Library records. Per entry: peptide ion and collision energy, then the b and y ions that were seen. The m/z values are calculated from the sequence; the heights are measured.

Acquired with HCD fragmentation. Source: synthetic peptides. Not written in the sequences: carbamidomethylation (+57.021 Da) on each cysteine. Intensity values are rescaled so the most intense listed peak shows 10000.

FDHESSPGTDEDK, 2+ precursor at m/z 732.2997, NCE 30
1317.487 | 600 b12
1201.497 | 500 y11
1064.438 | 3501 y10
935.395 | 6299 y9
848.363 | 2600 y8
761.331 | 5498 y7
659.247 | 1200 b12++
658.766 | 1700 y12++
616.236 | 1200 b5
601.252 | 10000 y11++
529.204 | 3000 b4
506.209 | 400 y4
400.162 | 3501 b3
391.182 | 600 y3
262.140 | 2400 y2
147.113 | 1801 y1

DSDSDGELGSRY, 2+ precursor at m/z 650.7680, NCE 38
1098.470 | 1500 y10
983.443 | 3401 y9
896.411 | 3501 y8
781.384 | 8701 y7
724.362 | 1600 y6
706.216 | 100 b7
595.320 | 8701 y5
577.174 | 100 b6
520.152 | 200 b5
482.236 | 10000 y4
425.214 | 1600 y3
405.125 | 800 b4
338.182 | 900 y2
318.093 | 2600 b3
203.066 | 7202 b2
182.081 | 300 y1

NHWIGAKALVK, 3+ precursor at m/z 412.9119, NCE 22
686.456 | 2800 y7
679.331 | 4299 b6
629.434 | 600 y6
608.294 | 1300 b5
561.843 | 1700 y10++
558.397 | 1100 y5
551.273 | 1899 b4
545.811 | 3899 b10++
496.277 | 3501 b9++
493.313 | 10000 y9++
439.735 | 600 b8++
438.188 | 2100 b3
430.302 | 4399 y4
400.274 | 800 y8++
359.265 | 500 y3
343.732 | 1400 y7++
315.221 | 500 y6++
304.651 | 500 b5++
279.702 | 1200 y5++
252.109 | 6499 b2
246.181 | 700 y2
147.113 | 5898 y1

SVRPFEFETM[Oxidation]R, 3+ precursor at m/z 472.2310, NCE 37
992.484 | 100 b8
863.441 | 800 b7
828.356 | 200 y6
716.373 | 10000 b6
699.313 | 1500 y5
614.793 | 400 y9++
587.330 | 6499 b5
552.245 | 3701 y4
440.262 | 900 b4
423.202 | 5000 y3
358.690 | 300 b6++
343.209 | 5801 b3
322.154 | 900 y2
294.169 | 300 b5++
220.634 | 100 b4++
212.105 | 200 y3++
187.108 | 1300 b2
175.119 | 3799 y1
172.108 | 400 b3++

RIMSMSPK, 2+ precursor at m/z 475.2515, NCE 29
706.337 | 10000 b6
619.305 | 2400 b5
488.265 | 800 b4
331.198 | 1200 y3
244.166 | 7598 y2
147.113 | 1600 y1

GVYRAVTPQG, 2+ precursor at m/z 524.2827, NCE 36
891.468 | 1000 y8
747.415 | 10000 b7
646.367 | 3601 b6
547.299 | 1700 b5
476.262 | 1400 b4
422.737 | 400 b8++
402.198 | 700 y4
320.160 | 200 b3
301.151 | 5498 y3
204.098 | 1400 y2
157.097 | 400 b2

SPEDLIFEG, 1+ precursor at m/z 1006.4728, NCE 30
931.441 | 200 b8
802.398 | 400 b7
655.330 | 2700 b6
542.246 | 10000 b5
429.162 | 8501 b4
352.150 | 500 y3
314.135 | 1200 b3
185.092 | 1000 b2

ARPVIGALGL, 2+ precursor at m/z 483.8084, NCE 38
835.515 | 1899 b9
778.493 | 1801 b8
665.409 | 10000 b7
594.372 | 4399 b6
537.351 | 500 b5
424.267 | 700 b4
333.208 | 200 b7++
302.207 | 300 y3
297.690 | 700 b6++
228.146 | 1100 b2
189.123 | 4500 y2
132.102 | 3899 y1

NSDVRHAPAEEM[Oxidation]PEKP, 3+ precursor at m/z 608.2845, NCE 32
1353.585 | 900 b12
1206.550 | 800 b11
1077.507 | 800 b10
1043.471 | 2700 y9
948.465 | 800 b9
946.419 | 1200 y8
875.382 | 1000 y7
854.902 | 2800 y15++
854.391 | 1600 b15++
811.386 | 1000 y14++
790.344 | 4600 b14++
780.375 | 7798 b7
753.872 | 1300 y13++
746.339 | 800 y6
725.823 | 800 b13++
709.338 | 3401 b6
677.296 | 10000 b12++
617.296 | 600 y5
603.779 | 5898 b11++
572.279 | 1400 b5
557.758 | 400 y10++
539.257 | 2500 b10++
522.239 | 3999 y9++
474.736 | 1300 b9++
470.261 | 1200 y4
439.217 | 1200 b8++
390.691 | 3999 b7++
355.172 | 1700 b6++
317.109 | 600 b3
244.166 | 2500 y2
202.082 | 1100 b2
116.071 | 7202 y1

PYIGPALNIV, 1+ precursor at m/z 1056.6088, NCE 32
939.530 | 5200 b9
826.446 | 6602 b8
796.493 | 1700 y8
712.403 | 6899 b7
683.409 | 3701 y7
626.387 | 4399 y6
599.319 | 10000 b6
528.282 | 4700 b5
431.229 | 4099 b4
374.207 | 3501 b3
261.123 | 7500 b2

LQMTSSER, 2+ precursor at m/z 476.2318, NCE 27
838.372 | 700 y7
710.314 | 10000 y6
579.273 | 2700 y5
478.226 | 900 y4
419.690 | 400 y7++
391.194 | 400 y3
373.190 | 300 b3
290.140 | 200 y5++
242.150 | 4199 b2
175.119 | 300 y1

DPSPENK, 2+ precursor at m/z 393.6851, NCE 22
671.336 | 600 y6
640.257 | 100 b6
574.283 | 9502 y5
526.214 | 500 b5
487.251 | 10000 y4
390.198 | 500 y3
336.172 | 7300 y6++
300.119 | 3501 b3
287.645 | 2800 y5++
261.156 | 3101 y2
244.129 | 1000 y4++
213.087 | 5200 b2
147.113 | 1100 y1